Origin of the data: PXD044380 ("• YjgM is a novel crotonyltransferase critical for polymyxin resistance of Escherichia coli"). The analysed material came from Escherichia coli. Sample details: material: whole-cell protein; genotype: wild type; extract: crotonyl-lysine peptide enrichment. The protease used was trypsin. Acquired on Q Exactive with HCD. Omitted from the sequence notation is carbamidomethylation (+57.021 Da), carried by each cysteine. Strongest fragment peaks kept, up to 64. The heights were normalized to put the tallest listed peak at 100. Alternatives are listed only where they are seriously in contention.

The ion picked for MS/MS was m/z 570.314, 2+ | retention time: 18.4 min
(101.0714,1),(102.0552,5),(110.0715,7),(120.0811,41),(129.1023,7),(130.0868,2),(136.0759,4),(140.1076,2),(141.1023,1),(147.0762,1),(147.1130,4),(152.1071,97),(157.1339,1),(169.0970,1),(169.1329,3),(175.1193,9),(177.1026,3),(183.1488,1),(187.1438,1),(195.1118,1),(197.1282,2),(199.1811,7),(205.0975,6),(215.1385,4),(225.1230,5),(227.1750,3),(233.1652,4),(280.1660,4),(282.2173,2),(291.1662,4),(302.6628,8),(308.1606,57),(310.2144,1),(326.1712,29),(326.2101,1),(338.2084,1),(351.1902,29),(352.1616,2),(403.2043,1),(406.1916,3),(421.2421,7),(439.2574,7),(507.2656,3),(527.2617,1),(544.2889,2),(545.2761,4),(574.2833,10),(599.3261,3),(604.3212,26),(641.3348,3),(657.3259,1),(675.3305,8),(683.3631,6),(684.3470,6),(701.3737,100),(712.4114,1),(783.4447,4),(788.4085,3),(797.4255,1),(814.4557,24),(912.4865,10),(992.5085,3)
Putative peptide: EK[+68.0262]LPPGFQR
Reliability: 0.99
PTMs: crotonylation on K2 | Molecular formula: C53H82N14O14 | Monoisotopic mass: 1138.6135 Da | Share of listed intensity explained: 61% | Backbone bonds with an ion: 5 of 8 | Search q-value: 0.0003 | Protein: Acetyl-coenzyme A carboxylase carboxyl transferase subunit beta (accD, P0A9Q6) | Protein's organism: Escherichia coli | Precursor neutral mass: 1138.613 Da | Order taken from the database: E1-K2, G6-Q8
Annotation:
(101.0714,1) = Q immonium,(102.0552,5) = a1,(110.0715,7) = unknown,(120.0811,41) = F immonium,(129.1023,7) = unknown,(130.0868,2) = unknown,(136.0759,4) = unknown,(140.1076,2) = unknown,(141.1023,1) = unknown,(147.0762,1) = unknown,(147.1130,4) = unknown,(152.1071,97) = unknown,(157.1339,1) = unknown,(169.0970,1) = unknown,(169.1329,3) = unknown,(175.1193,9) = y1,(177.1026,3) = internal-GF-CO,(183.1488,1) = unknown,(187.1438,1) = unknown,(195.1118,1) = internal-PP,(197.1282,2) = unknown,(199.1811,7) = unknown,(205.0975,6) = internal-GF,(215.1385,4) = unknown,(225.1230,5) = unknown,(227.1750,3) = unknown,(233.1652,4) = unknown,(280.1660,4) = unknown,(282.2173,2) = internal-K[+68.0262]L-CO,(291.1662,4) = unknown,(302.6628,8) = y5²⁺,(308.1606,57) = b2-H2O,(310.2144,1) = internal-K[+68.0262]L,(326.1712,29) = b2,(326.2101,1) = unknown,(338.2084,1) = unknown,(351.1902,29) = y6²⁺,(352.1616,2) = unknown,(403.2043,1) = unknown,(406.1916,3) = unknown,(421.2421,7) = b3-H2O,(439.2574,7) = b3,(507.2656,3) = y4,(527.2617,1) = internal-PPGFQ,(544.2889,2) = unknown,(545.2761,4) = unknown,(574.2833,10) = unknown,(599.3261,3) = unknown,(604.3212,26) = y5,(641.3348,3) = unknown,(657.3259,1) = unknown,(675.3305,8) = unknown,(683.3631,6) = unknown,(684.3470,6) = y6-NH3,(701.3737,100) = y6,(712.4114,1) = unknown,(783.4447,4) = unknown,(788.4085,3) = unknown,(797.4255,1) = y7-NH3,(814.4557,24) = y7,(912.4865,10) = unknown,(992.5085,3) = unknown